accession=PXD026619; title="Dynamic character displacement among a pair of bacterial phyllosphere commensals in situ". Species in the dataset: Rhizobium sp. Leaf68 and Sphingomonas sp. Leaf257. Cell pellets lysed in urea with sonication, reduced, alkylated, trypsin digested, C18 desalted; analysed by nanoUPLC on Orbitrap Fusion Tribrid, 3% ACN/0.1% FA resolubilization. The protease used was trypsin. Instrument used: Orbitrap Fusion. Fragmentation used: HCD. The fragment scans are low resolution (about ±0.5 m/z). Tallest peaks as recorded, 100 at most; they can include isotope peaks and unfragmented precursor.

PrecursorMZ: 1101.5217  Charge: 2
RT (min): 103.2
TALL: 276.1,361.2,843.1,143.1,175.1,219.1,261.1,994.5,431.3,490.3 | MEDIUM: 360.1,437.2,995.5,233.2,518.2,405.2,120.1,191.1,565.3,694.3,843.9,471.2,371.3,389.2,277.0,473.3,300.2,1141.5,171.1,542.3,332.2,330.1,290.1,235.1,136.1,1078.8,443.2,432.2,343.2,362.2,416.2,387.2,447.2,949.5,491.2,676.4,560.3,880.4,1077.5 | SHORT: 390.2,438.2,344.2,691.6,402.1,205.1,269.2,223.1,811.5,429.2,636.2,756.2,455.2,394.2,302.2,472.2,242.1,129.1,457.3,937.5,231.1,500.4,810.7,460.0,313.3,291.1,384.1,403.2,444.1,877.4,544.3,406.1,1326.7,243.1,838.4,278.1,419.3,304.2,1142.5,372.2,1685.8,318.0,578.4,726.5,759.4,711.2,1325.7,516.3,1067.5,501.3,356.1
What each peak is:
276.1 b3
361.2 a4
843.1 y14^2
175.1 y1
219.1 b2
994.5 y8
490.3 a5
437.2 y3
995.5 y8 M+1
518.2 b5
120.1 immonium F
191.1 a2
565.3 y4
694.3 y5
371.3 b4-18
389.2 b4
1141.5 y9
290.1 y2
136.1 immonium Y
880.4 y6
438.2 y3 M+1
937.5 y7
500.4 b5-18
877.4 b8
419.3 y3-18
1142.5 y9 M+1
1325.7 y11
Suggested sequence: AFGIEPYVAIM(ox)GGWEQFDR (prob. 99%)
Modifications: oxidation on M11
Elemental formula: C102H144N24O29S
Error: +1.7 ppm
Precursor neutral mass: 2201.029 Da
Residues whose order the peaks leave open: A1-F2, P6-V8, A9-I10